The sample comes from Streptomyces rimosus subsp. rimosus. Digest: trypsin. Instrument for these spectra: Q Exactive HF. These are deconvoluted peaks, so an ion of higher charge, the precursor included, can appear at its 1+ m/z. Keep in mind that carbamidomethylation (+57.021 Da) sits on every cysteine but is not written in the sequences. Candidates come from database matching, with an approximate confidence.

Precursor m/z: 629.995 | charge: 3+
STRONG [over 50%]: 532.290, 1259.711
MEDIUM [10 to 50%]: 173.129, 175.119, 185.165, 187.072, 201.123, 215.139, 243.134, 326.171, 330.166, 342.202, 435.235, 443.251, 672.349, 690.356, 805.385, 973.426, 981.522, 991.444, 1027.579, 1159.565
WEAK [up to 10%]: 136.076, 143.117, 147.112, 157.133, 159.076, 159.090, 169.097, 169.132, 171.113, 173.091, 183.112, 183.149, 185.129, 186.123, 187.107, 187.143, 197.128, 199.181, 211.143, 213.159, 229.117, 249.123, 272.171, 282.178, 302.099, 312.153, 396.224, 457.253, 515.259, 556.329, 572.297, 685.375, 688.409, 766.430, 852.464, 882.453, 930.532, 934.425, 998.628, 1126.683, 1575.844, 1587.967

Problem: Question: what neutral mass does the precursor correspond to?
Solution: Taking the proton mass 1.00728 off the m/z and then multiplying by 3 gives 1886.963 Da.

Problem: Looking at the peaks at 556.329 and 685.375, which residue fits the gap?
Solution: Subtraction gives 129.046, which matches the residue mass of glutamate (E) (129.043).

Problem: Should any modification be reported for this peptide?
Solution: Modifications to report: none.

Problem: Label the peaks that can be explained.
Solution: 175.119 (y1 +R); 435.235 (y3 +PY); 532.290 (y4 +P); 690.356 (y6 +GT); 805.385 (y7 +D); 934.425 (y8 +E); 991.444 (y9 +G); 201.123 (b2 +TV); 330.166 (b3 +E); 443.251 (b4 +I); 556.329 (b5 +I); 685.375 (b6 +E); 515.259 (y4-NH3); 672.349 (y6-H2O); 973.426 (y9-H2O); 183.112 (b2-H2O); 312.153 (b3-H2O); 766.430 (b7-H2O); 173.129 (a2); 143.117 (internal LG-CO); 159.076 (internal GT); 171.113 (internal LG); 185.165 (internal VL-CO); 187.072 (internal GE); 213.159 (internal VL); 215.139 (internal EI-CO); 229.117 (internal VE); 243.134 (internal EI); 302.099 (internal GED); 342.202 (internal VEI); 136.076 (Y immonium)

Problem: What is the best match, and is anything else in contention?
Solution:
* TVEIIEVLGEDGTPPYR (high, 99%)

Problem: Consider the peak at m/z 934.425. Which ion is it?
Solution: Identity of m/z 934.425: y8 - the last 8 residues (EDGTPPYR), charge 1+.

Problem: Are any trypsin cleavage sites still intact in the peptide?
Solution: It has none.

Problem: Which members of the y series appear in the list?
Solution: y1, y3, y4, y6, y7, y8 and y9.